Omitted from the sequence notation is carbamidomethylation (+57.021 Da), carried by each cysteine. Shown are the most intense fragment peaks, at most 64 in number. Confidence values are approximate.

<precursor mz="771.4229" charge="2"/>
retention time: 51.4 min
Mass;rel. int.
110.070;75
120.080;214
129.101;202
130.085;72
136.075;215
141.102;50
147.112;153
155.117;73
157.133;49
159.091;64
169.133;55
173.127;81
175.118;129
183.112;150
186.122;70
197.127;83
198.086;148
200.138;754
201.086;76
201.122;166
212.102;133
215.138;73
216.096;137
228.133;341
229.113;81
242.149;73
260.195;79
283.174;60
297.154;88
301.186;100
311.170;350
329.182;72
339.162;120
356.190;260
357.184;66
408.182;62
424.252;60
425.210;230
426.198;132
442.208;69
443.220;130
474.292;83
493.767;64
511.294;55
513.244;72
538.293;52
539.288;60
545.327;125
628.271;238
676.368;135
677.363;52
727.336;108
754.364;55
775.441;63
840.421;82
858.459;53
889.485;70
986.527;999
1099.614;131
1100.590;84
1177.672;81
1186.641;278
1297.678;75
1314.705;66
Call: NLQSLPNVMADVLK
ID confidence: 99%
Calculated mass: 1540.8283 Da
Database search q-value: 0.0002
Fragment ions:
129.101  y1-H2O
130.085  y1-NH3
147.112  y1
173.127  internal SL-CO
183.112  internal SL-H2O
198.086  internal QS-H2O
200.138  a2
201.122  internal SL
212.102  internal PN
216.096  internal QS
228.133  b2
242.149  internal LQ
260.195  y2
311.170  internal PNV
329.182  internal LQS
339.162  b3-NH3
356.190  b3
424.252  internal LPNV
425.210  b4-H2O
426.198  b4-NH3
442.208  internal PNVM
443.220  b4
474.292  y4
493.767  y9++
513.244  internal PNVMA
538.293  b5-H2O
545.327  y5
628.271  internal PNVMAD
676.368  y6
775.441  y7
889.485  y8
986.527  y9
1099.614  y10
1186.641  y11
1297.678  y12-NH3
1314.705  y12

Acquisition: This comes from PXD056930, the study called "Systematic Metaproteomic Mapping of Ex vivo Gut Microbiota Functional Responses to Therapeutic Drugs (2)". Sample conditions: organism: human gut metagenome; material: feces (ex vivo cultured gut microbiota). The sample was digested using trypsin. Fragment spectra were generated by HCD and measured on Orbitrap Exploris 480.